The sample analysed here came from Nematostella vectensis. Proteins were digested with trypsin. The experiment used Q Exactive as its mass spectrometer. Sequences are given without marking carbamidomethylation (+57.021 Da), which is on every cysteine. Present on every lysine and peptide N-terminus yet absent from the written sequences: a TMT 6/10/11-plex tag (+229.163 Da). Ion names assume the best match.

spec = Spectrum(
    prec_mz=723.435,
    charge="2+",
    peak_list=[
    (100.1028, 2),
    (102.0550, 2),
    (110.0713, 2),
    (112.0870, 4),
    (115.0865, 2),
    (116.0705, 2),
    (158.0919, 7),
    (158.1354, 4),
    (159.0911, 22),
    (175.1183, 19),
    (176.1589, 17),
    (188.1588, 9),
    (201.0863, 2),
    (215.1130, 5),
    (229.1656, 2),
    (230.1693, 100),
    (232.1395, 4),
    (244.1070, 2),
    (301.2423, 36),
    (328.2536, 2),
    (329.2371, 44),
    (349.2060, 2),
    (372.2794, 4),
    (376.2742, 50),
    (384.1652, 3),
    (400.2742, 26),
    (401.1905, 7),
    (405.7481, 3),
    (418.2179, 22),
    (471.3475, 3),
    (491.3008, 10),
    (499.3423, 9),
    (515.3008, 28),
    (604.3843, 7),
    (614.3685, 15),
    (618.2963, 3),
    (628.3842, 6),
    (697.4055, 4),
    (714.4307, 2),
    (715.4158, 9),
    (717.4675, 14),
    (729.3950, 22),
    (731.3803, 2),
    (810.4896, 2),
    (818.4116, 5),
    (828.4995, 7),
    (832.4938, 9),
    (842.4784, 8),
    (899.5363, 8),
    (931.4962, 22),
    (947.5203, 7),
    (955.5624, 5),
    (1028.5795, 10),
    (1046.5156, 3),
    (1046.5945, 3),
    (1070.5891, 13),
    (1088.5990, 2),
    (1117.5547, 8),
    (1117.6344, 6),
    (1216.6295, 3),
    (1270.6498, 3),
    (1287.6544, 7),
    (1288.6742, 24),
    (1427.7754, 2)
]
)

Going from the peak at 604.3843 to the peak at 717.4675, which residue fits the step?
The gap equals 113.0832 and corresponds to leucine or isoleucine (L/I), which has a residue mass of 113.0841.

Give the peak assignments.
376.2742 -> y1, 491.3008 -> y2, 604.3843 -> y3, 717.4675 -> y4, 832.4938 -> y5, 947.5203 -> y6, 1046.5945 -> y7, 1117.6344 -> y8, 329.2371 -> b1, 400.2742 -> b2, 499.3423 -> b3, 614.3685 -> b4, 729.3950 -> b5, 842.4784 -> b6, 955.5624 -> b7, 1070.5891 -> b8, 1028.5795 -> y7-H2O, 301.2423 -> a1, 372.2794 -> a2, 471.3475 -> a3, 714.4307 -> p-H2O 2+, 230.1693 -> intact tag

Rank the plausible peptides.
VAVDDLLDK (0.99)

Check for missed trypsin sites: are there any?
Missed cleavages: none.

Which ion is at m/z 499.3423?
m/z 499.3423 = b3; the first 3 residues (VAV), charge 1+.

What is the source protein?
Reticulon-like protein (NEMVEDRAFT_v1g245712, A7SJN6), residues 170 to 178.